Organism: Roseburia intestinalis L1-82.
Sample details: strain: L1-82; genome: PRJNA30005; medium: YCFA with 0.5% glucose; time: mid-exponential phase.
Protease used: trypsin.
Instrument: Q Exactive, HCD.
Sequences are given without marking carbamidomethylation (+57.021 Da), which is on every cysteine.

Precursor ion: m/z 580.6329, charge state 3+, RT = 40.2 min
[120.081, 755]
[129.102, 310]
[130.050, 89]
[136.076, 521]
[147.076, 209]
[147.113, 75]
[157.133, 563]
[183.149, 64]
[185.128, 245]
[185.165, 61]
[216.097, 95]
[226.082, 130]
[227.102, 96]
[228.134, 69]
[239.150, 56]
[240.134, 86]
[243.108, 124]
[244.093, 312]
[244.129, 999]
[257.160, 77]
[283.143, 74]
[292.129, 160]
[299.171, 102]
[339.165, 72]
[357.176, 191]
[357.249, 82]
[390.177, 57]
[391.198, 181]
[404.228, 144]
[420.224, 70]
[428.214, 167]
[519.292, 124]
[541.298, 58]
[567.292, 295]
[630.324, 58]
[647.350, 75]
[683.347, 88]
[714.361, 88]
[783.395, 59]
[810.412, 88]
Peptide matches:
1. ALNEINQFYQKFPQ, probability 99%
PTMs: none
Theoretical neutral mass: 1738.8679 Da
Error: +5.2 ppm
Backbone bonds with an ion: 11 of 13
Source protein: Alpha-S2-casein (CSN1S2, P02663)
Position in protein: 96-109
Taxon: Bos taurus
Observed mass: 1738.877 Da
Specificity: one end was not made by the enzyme
Residues whose order the peaks leave open: A1-L2, N6-Q7
Assigned peaks: 120.081 (F immonium) | 130.050 (y1-NH3) | 136.076 (Y immonium) | 147.076 (y1) | 157.133 (a2) | 185.128 (b2) | 216.097 (int. NE-CO) | 226.082 (int. NE-H2O) | 227.102 (y2-NH3) | 228.134 (int. LN) | 243.108 (int. NQ) | 244.093 (int. NE) | 244.129 (y2) | 257.160 (int. QK) | 292.129 (int. YQ) | 299.171 (b3) | 339.165 (int. LNE-H2O) | 357.176 (int. LNE) | 390.177 (int. NQF) | 391.198 (y3) | 404.228 (int. QKF) | 420.224 (int. YQK) | 428.214 (b4) | 519.292 (y4) | 541.298 (b5) | 567.292 (int. FYQK) | 630.324 (y5-NH3) | 647.350 (y5) | 783.395 (b7) | 810.412 (y6)